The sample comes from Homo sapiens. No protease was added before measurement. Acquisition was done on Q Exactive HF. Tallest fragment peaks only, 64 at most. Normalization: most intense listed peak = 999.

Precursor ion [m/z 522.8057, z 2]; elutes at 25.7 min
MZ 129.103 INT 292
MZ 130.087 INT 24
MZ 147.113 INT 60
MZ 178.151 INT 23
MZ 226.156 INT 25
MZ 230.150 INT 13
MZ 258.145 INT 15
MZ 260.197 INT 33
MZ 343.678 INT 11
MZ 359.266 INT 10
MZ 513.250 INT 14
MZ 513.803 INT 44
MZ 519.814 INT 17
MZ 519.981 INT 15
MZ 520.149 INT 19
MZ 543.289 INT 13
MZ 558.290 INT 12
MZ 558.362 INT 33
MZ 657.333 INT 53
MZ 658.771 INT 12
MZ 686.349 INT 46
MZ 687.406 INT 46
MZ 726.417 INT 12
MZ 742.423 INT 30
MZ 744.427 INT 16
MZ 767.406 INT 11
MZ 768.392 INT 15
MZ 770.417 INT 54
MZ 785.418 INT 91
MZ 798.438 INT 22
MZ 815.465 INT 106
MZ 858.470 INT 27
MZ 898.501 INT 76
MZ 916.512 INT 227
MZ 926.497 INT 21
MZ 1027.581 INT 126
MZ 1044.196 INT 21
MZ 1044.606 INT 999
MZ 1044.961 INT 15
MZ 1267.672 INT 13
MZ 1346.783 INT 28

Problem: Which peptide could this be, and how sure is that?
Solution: KTQEAQVLK
Match probability: 0.99

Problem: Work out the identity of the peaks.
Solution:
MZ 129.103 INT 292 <y1-H2O>
MZ 130.087 INT 24 <y1-NH3>
MZ 147.113 INT 60 <y1>
MZ 178.151 INT 23 <n/a>
MZ 226.156 INT 25 <n/a>
MZ 230.150 INT 13 <b2>
MZ 258.145 INT 15 <n/a>
MZ 260.197 INT 33 <y2>
MZ 343.678 INT 11 <b6++>
MZ 359.266 INT 10 <y3>
MZ 513.250 INT 14 <n/a>
MZ 513.803 INT 44 <p-H2O++>
MZ 519.814 INT 17 <n/a>
MZ 519.981 INT 15 <n/a>
MZ 520.149 INT 19 <n/a>
MZ 543.289 INT 13 <n/a>
MZ 558.290 INT 12 <b5>
MZ 558.362 INT 33 <y5>
MZ 657.333 INT 53 <n/a>
MZ 658.771 INT 12 <n/a>
MZ 686.349 INT 46 <b6>
MZ 687.406 INT 46 <y6>
MZ 726.417 INT 12 <n/a>
MZ 742.423 INT 30 <n/a>
MZ 744.427 INT 16 <n/a>
MZ 767.406 INT 11 <b7-H2O>
MZ 768.392 INT 15 <b7-NH3>
MZ 770.417 INT 54 <n/a>
MZ 785.418 INT 91 <b7>
MZ 798.438 INT 22 <y7-NH3>
MZ 815.465 INT 106 <y7>
MZ 858.470 INT 27 <n/a>
MZ 898.501 INT 76 <b8>
MZ 916.512 INT 227 <y8>
MZ 926.497 INT 21 <n/a>
MZ 1027.581 INT 126 <n/a>
MZ 1044.196 INT 21 <n/a>
MZ 1044.606 INT 999 <p>
MZ 1044.961 INT 15 <n/a>
MZ 1267.672 INT 13 <n/a>
MZ 1346.783 INT 28 <n/a>

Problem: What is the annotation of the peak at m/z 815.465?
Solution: The signal at m/z 815.465 is annotated y7: the last 7 residues (QEAQVLK), charge 1+.

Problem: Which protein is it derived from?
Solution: Stathmin-3 (STMN3, Q9NZ72), residues 97 to 105.